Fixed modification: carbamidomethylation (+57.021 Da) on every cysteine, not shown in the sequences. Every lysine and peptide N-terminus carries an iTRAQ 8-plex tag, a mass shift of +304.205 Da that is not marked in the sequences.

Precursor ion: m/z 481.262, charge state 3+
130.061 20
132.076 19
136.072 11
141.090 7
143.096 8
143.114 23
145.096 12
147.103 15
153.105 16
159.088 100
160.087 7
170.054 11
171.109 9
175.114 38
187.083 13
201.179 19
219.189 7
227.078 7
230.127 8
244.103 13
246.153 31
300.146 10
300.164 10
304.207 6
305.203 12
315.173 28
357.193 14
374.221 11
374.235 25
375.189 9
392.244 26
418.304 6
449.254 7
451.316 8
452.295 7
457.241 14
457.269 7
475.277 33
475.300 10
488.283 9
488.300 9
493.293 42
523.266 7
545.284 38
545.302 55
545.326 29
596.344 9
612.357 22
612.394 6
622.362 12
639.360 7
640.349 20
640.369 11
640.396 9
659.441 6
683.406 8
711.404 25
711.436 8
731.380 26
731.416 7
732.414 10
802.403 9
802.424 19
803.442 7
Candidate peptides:
- STFAWGLEAR (confident, 99%)
Modifications: only the fixed ones | Elemental formula: C59[13C]7H100N17[15N]O18 | Calculated monoisotopic mass: 1440.7668 Da | Bonds covered: 7 of 9 | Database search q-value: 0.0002 | Neutral mass: 1440.764 Da | Order not fixed by the main ion series: L7-E8, A9-R10
Matched peaks:
246.153 → y2
357.193 → y3-H2O
392.244 → b1
475.277 → b2-H2O
488.283 → y4
493.293 → b2
545.302 → y5
612.357 → a3
622.362 → b3-H2O
640.369 → b3
683.406 → a4
711.404 → b4
731.380 → y6
802.424 → y7

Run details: The biological material was derived from Arachis hypogaea. Experimental condition: run type: fraction series; material: shell; extract: high-pH reversed-phase peptide fraction; itraq channels: mixed treatment conditions. Proteins were cut into peptides with trypsin. These spectra were measured on TripleTOF 5600.